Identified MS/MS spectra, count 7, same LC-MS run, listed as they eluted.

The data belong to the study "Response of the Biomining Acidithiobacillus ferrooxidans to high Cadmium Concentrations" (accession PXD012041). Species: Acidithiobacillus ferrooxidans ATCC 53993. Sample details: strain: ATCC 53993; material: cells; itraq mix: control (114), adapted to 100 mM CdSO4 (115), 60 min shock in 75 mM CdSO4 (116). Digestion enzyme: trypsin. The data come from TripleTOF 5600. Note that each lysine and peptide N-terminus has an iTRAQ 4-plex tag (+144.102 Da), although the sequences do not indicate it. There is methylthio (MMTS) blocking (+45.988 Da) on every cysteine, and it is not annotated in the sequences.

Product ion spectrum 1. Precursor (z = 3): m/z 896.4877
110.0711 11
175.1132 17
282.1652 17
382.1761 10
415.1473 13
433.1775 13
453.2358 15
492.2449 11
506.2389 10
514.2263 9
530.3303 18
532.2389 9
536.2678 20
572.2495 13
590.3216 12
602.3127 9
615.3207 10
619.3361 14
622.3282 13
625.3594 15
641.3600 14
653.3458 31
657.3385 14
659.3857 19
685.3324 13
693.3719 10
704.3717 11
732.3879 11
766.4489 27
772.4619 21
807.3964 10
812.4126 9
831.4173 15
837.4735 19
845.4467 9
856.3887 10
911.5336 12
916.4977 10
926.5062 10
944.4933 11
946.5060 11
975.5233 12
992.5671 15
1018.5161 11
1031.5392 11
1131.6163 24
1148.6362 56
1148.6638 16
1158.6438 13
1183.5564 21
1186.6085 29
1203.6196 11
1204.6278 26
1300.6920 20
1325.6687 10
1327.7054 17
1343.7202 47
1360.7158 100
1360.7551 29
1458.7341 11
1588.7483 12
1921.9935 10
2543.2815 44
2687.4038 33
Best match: HGNTVIAFVEDPDGYRIELIER, 90%
PTMs: only the fixed ones | Calculated monoisotopic mass: 2686.3837 Da | Precursor mass error: +21.4 ppm | Bond coverage: 9 of 21 | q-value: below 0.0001
Annotated peaks:
110.0711 11 H immonium
175.1132 17 ?
282.1652 17 b1
382.1761 10 ?
415.1473 13 ?
433.1775 13 ?
453.2358 15 b3
492.2449 11 ?
506.2389 10 ?
514.2263 9 ?
530.3303 18 y4
532.2389 9 ?
536.2678 20 b4-H2O
572.2495 13 ?
590.3216 12 ?
602.3127 9 ?
615.3207 10 ?
619.3361 14 ?
622.3282 13 ?
625.3594 15 ?
641.3600 14 y5-H2O
653.3458 31 b5
657.3385 14 ?
659.3857 19 ?
685.3324 13 ?
693.3719 10 ?
704.3717 11 ?
732.3879 11 ?
766.4489 27 ?
772.4619 21 y6
807.3964 10 ?
812.4126 9 ?
831.4173 15 ?
837.4735 19 b7
845.4467 9 ?
856.3887 10 ?
911.5336 12 y7-NH3
916.4977 10 ?
926.5062 10 ?
944.4933 11 ?
946.5060 11 ?
975.5233 12 ?
992.5671 15 ?
1018.5161 11 ?
1031.5392 11 ?
1131.6163 24 y9-NH3
1148.6362 56 y9
1148.6638 16 ?
1158.6438 13 ?
1183.5564 21 ?
1186.6085 29 ?
1203.6196 11 y21^2
1204.6278 26 ?
1300.6920 20 ?
1325.6687 10 ?
1327.7054 17 ?
1343.7202 47 y11-NH3
1360.7158 100 y11
1360.7551 29 ?
1458.7341 11 y12-NH3
1588.7483 12 ?
1921.9935 10 y16
2543.2815 44 ?
2687.4038 33 prec

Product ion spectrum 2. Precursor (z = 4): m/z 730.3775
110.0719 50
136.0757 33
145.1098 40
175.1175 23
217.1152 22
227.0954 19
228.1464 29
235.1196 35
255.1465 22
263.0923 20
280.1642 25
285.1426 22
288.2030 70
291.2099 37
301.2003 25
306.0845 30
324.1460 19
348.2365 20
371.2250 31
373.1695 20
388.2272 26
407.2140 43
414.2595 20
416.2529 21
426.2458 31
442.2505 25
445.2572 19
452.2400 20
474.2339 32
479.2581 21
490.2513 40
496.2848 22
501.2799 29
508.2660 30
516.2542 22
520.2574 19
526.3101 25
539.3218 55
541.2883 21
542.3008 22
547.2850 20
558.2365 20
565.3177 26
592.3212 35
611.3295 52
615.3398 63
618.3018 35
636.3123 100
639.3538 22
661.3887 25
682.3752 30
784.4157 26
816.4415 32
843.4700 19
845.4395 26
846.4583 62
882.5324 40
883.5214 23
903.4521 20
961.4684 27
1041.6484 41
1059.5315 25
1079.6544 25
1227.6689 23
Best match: FDTQPLPHFLMESATVDYAHADIR, 90%
PTMs: only the fixed ones | Calculated monoisotopic mass: 2917.4191 Da | Precursor mass error: +21.2 ppm | Bond coverage: 10 of 23 | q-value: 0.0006
Annotated peaks:
110.0719 50 H immonium
136.0757 33 Y immonium
145.1098 40 intact tag
175.1175 23 y1
217.1152 22 ?
227.0954 19 ?
228.1464 29 ?
235.1196 35 ?
255.1465 22 ?
263.0923 20 ?
280.1642 25 ?
285.1426 22 ?
288.2030 70 y2
291.2099 37 ?
301.2003 25 ?
306.0845 30 ?
324.1460 19 ?
348.2365 20 ?
371.2250 31 ?
373.1695 20 ?
388.2272 26 ?
407.2140 43 b2
414.2595 20 ?
416.2529 21 ?
426.2458 31 ?
442.2505 25 ?
445.2572 19 PLPH internal
452.2400 20 ?
474.2339 32 ?
479.2581 21 ?
490.2513 40 b3-H2O
496.2848 22 ?
501.2799 29 ?
508.2660 30 b3
516.2542 22 ?
520.2574 19 ?
526.3101 25 ?
539.3218 55 ?
541.2883 21 ?
542.3008 22 ?
547.2850 20 ?
558.2365 20 ?
565.3177 26 ?
592.3212 35 ?
611.3295 52 y5
615.3398 63 ?
618.3018 35 b4-H2O
636.3123 100 b4
639.3538 22 ?
661.3887 25 ?
682.3752 30 y6
784.4157 26 ?
816.4415 32 ?
843.4700 19 ?
845.4395 26 y7
846.4583 62 b6
882.5324 40 ?
883.5214 23 ?
903.4521 20 ?
961.4684 27 ?
1041.6484 41 ?
1059.5315 25 y9
1079.6544 25 ?
1227.6689 23 ?

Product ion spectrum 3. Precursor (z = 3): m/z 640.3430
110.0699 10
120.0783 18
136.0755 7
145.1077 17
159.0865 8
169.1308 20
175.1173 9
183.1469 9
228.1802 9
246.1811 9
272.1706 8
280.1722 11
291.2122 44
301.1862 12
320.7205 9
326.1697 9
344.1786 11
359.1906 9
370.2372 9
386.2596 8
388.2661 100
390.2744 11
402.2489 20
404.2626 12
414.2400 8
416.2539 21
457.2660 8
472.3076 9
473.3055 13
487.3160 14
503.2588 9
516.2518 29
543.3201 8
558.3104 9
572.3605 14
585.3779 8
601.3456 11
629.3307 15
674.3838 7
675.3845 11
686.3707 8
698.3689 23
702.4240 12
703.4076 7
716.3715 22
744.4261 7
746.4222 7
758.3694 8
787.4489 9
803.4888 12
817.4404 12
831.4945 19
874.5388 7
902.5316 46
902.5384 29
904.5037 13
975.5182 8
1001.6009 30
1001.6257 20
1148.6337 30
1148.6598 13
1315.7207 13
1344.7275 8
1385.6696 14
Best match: QQDLSVEASDMVALLR, 90%
PTMs: only the fixed ones | Calculated monoisotopic mass: 1917.9952 Da | Precursor mass error: +6.3 ppm | Bond coverage: 8 of 15 | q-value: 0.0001
Annotated peaks:
110.0699 10 ?
120.0783 18 ?
136.0755 7 ?
145.1077 17 intact tag
159.0865 8 ?
169.1308 20 ?
175.1173 9 y1
183.1469 9 ?
228.1802 9 ?
246.1811 9 ?
272.1706 8 ?
280.1722 11 ?
291.2122 44 ?
301.1862 12 ?
320.7205 9 ?
326.1697 9 ?
344.1786 11 ?
359.1906 9 ?
370.2372 9 ?
386.2596 8 ?
388.2661 100 ?
390.2744 11 ?
402.2489 20 ?
404.2626 12 ?
414.2400 8 ?
416.2539 21 ?
457.2660 8 ?
472.3076 9 ?
473.3055 13 ?
487.3160 14 ?
503.2588 9 ?
516.2518 29 b3
543.3201 8 ?
558.3104 9 ?
572.3605 14 ?
585.3779 8 ?
601.3456 11 ?
629.3307 15 b4
674.3838 7 ?
675.3845 11 ?
686.3707 8 ?
698.3689 23 ?
702.4240 12 y6
703.4076 7 ?
716.3715 22 b5
744.4261 7 ?
746.4222 7 ?
758.3694 8 ?
787.4489 9 ?
803.4888 12 ?
817.4404 12 y7
831.4945 19 ?
874.5388 7 ?
902.5316 46 ?
902.5384 29 ?
904.5037 13 y8
975.5182 8 y9
1001.6009 30 ?
1001.6257 20 ?
1148.6337 30 ?
1148.6598 13 ?
1315.7207 13 ?
1344.7275 8 ?
1385.6696 14 ?

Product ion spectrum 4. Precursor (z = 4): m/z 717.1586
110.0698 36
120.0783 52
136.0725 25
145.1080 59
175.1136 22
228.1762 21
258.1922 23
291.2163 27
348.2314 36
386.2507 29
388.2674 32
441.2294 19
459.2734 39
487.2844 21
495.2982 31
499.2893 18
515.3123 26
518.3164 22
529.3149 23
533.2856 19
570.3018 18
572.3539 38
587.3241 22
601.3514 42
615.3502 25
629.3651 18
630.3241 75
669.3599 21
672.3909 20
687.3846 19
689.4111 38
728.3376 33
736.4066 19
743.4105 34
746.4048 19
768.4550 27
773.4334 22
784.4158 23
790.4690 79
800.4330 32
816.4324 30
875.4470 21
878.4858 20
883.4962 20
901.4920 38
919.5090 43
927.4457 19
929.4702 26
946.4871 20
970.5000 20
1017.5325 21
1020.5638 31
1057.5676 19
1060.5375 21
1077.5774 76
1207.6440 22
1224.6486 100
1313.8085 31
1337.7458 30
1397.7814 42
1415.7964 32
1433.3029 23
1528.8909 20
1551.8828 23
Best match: IQEDIGEKITILFGTETGNAKR, 99%
PTMs: only the fixed ones | Calculated monoisotopic mass: 2864.5973 Da | Precursor mass error: +2.8 ppm | Bond coverage: 15 of 21 | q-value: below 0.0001
Annotated peaks:
110.0698 36 ?
120.0783 52 F immonium
136.0725 25 ?
145.1080 59 intact tag
175.1136 22 ?
228.1762 21 ?
258.1922 23 b1
291.2163 27 ?
348.2314 36 ?
386.2507 29 b2
388.2674 32 ?
441.2294 19 ?
459.2734 39 ?
487.2844 21 ?
495.2982 31 ?
499.2893 18 ?
515.3123 26 ?
518.3164 22 ?
529.3149 23 ?
533.2856 19 ?
570.3018 18 ?
572.3539 38 IGEK internal
587.3241 22 ?
601.3514 42 ?
615.3502 25 ?
629.3651 18 ?
630.3241 75 b4
669.3599 21 y11^2
672.3909 20 y5-NH3
687.3846 19 ?
689.4111 38 y5
728.3376 33 ?
736.4066 19 ?
743.4105 34 b5
746.4048 19 ?
768.4550 27 ?
773.4334 22 y6-NH3
784.4158 23 ?
790.4690 79 y6
800.4330 32 b6
816.4324 30 ?
875.4470 21 ?
878.4858 20 ?
883.4962 20 ?
901.4920 38 y7-H2O
919.5090 43 y7
927.4457 19 ?
929.4702 26 b7
946.4871 20 ?
970.5000 20 ?
1017.5325 21 ?
1020.5638 31 y8
1057.5676 19 ?
1060.5375 21 y9-NH3
1077.5774 76 y9
1207.6440 22 ?
1224.6486 100 y10
1313.8085 31 ?
1337.7458 30 y11
1397.7814 42 b10-H2O
1415.7964 32 b10
1433.3029 23 prec^2
1528.8909 20 b11
1551.8828 23 y13

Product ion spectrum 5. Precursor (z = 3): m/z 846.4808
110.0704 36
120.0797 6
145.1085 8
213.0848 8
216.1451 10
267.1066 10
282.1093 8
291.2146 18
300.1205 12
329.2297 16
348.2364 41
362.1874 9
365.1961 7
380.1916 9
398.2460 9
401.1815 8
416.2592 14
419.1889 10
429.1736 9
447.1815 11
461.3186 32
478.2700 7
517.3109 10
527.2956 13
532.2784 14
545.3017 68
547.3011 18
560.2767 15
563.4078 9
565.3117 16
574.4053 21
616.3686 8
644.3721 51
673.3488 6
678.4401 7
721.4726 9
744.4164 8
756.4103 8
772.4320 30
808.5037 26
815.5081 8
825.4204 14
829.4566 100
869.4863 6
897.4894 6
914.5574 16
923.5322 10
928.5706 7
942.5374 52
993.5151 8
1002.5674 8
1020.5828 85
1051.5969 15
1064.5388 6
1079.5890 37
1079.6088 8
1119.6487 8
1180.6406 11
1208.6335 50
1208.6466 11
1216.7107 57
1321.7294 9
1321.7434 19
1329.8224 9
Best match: ALSEVQGLHEIPVPDSFLLGK, 99%
PTMs: only the fixed ones | Calculated monoisotopic mass: 2536.4145 Da | Precursor mass error: +2.4 ppm | Bond coverage: 20 of 20 | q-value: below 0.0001
Annotated peaks:
110.0704 36 H immonium
120.0797 6 F immonium
145.1085 8 intact tag
213.0848 8 PD internal
216.1451 10 b1
267.1066 10 HE internal
282.1093 8 PDS-H2O internal
291.2146 18 y1
300.1205 12 PDS internal
329.2297 16 b2
348.2364 41 y2
362.1874 9 ?
365.1961 7 ?
380.1916 9 LHE internal
398.2460 9 b3-H2O
401.1815 8 ?
416.2592 14 b3
419.1889 10 ?
429.1736 9 ?
447.1815 11 ?
461.3186 32 y3
478.2700 7 ?
517.3109 10 a4
527.2956 13 b4-H2O
532.2784 14 ?
545.3017 68 b4
547.3011 18 ?
560.2767 15 ?
563.4078 9 ?
565.3117 16 ?
574.4053 21 y4
616.3686 8 ?
644.3721 51 b5
673.3488 6 ?
678.4401 7 ?
721.4726 9 y5
744.4164 8 ?
756.4103 8 ?
772.4320 30 b6
808.5037 26 y6
815.5081 8 ?
825.4204 14 ?
829.4566 100 b7
869.4863 6 ?
897.4894 6 ?
914.5574 16 ?
923.5322 10 y7
928.5706 7 ?
942.5374 52 b8
993.5151 8 ?
1002.5674 8 y8-H2O
1020.5828 85 y8
1051.5969 15 a9
1064.5388 6 ?
1079.5890 37 b9
1079.6088 8 ?
1119.6487 8 y9
1180.6406 11 a10
1208.6335 50 b10
1208.6466 11 ?
1216.7107 57 y10
1321.7294 9 b11
1321.7434 19 ?
1329.8224 9 ?

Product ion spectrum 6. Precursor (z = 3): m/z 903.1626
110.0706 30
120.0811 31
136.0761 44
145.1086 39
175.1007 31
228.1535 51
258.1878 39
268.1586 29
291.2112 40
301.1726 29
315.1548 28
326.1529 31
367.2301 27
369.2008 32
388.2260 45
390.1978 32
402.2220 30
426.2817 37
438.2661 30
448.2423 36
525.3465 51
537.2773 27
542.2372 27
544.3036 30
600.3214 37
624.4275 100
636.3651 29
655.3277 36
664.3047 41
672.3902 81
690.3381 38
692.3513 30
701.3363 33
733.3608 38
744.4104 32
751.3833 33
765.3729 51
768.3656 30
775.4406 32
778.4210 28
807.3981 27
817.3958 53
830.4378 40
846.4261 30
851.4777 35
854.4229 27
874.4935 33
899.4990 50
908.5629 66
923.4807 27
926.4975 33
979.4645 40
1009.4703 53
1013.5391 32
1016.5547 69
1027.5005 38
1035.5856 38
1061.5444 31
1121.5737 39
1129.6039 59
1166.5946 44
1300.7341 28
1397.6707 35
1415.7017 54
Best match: LPAVVIGGGLTAVDTATEVQAYYVR, 90%
PTMs: only the fixed ones | Calculated monoisotopic mass: 2706.4714 Da | Precursor mass error: -2.0 ppm | Bond coverage: 7 of 24 | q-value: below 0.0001
Annotated peaks:
110.0706 30 ?
120.0811 31 ?
136.0761 44 Y immonium
145.1086 39 intact tag
175.1007 31 ?
228.1535 51 ?
258.1878 39 ?
268.1586 29 ?
291.2112 40 ?
301.1726 29 ?
315.1548 28 ?
326.1529 31 ?
367.2301 27 ?
369.2008 32 ?
388.2260 45 ?
390.1978 32 ?
402.2220 30 ?
426.2817 37 b3
438.2661 30 ?
448.2423 36 ?
525.3465 51 b4
537.2773 27 ?
542.2372 27 ?
544.3036 30 ?
600.3214 37 y4
624.4275 100 b5
636.3651 29 ?
655.3277 36 ?
664.3047 41 ?
672.3902 81 ?
690.3381 38 ?
692.3513 30 ?
701.3363 33 ?
733.3608 38 ?
744.4104 32 ?
751.3833 33 ?
765.3729 51 ?
768.3656 30 ?
775.4406 32 ?
778.4210 28 ?
807.3981 27 ?
817.3958 53 ?
830.4378 40 ?
846.4261 30 ?
851.4777 35 ?
854.4229 27 ?
874.4935 33 ?
899.4990 50 ?
908.5629 66 b9
923.4807 27 ?
926.4975 33 ?
979.4645 40 ?
1009.4703 53 ?
1013.5391 32 ?
1016.5547 69 ?
1027.5005 38 y8
1035.5856 38 ?
1061.5444 31 ?
1121.5737 39 ?
1129.6039 59 ?
1166.5946 44 ?
1300.7341 28 ?
1397.6707 35 y12-H2O
1415.7017 54 y12

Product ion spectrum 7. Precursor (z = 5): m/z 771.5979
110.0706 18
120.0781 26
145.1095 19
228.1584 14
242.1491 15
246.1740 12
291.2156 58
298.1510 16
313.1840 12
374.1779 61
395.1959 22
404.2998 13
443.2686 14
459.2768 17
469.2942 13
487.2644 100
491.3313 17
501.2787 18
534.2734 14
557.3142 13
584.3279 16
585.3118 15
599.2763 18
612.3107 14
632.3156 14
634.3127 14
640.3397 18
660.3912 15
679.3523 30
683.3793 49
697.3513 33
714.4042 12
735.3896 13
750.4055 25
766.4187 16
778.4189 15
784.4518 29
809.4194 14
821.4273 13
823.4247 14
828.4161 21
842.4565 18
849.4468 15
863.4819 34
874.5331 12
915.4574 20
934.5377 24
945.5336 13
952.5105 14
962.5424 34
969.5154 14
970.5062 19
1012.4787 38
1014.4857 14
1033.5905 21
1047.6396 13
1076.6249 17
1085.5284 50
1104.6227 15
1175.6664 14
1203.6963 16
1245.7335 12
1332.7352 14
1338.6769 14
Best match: NDLPVTGEDLSAAVAAVLAGARPPAEVLPSMGCSIK, 90%
PTMs: only the fixed ones | Calculated monoisotopic mass: 3853.0031 Da | Precursor mass error: -13.0 ppm | Bond coverage: 10 of 35 | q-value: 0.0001
Annotated peaks:
110.0706 18 ?
120.0781 26 ?
145.1095 19 intact tag
228.1584 14 ?
242.1491 15 AAV internal
246.1740 12 y3^2
291.2156 58 y1
298.1510 16 ?
313.1840 12 ?
374.1779 61 b2
395.1959 22 PPAE internal
404.2998 13 y2
443.2686 14 ?
459.2768 17 a3
469.2942 13 ?
487.2644 100 b3
491.3313 17 y3
501.2787 18 ?
534.2734 14 ?
557.3142 13 ?
584.3279 16 ?
585.3118 15 ?
599.2763 18 ?
612.3107 14 ?
632.3156 14 ?
634.3127 14 ?
640.3397 18 ?
660.3912 15 ?
679.3523 30 ?
683.3793 49 b5
697.3513 33 y5
714.4042 12 ?
735.3896 13 ?
750.4055 25 ?
766.4187 16 b6-H2O
778.4189 15 ?
784.4518 29 ?
809.4194 14 ?
821.4273 13 ?
823.4247 14 ?
828.4161 21 ?
842.4565 18 ?
849.4468 15 ?
863.4819 34 ?
874.5331 12 ?
915.4574 20 ?
934.5377 24 ?
945.5336 13 ?
952.5105 14 ?
962.5424 34 ?
969.5154 14 ?
970.5062 19 b8
1012.4787 38 y8
1014.4857 14 ?
1033.5905 21 ?
1047.6396 13 ?
1076.6249 17 ?
1085.5284 50 b9
1104.6227 15 ?
1175.6664 14 ?
1203.6963 16 ?
1245.7335 12 ?
1332.7352 14 ?
1338.6769 14 b12-H2O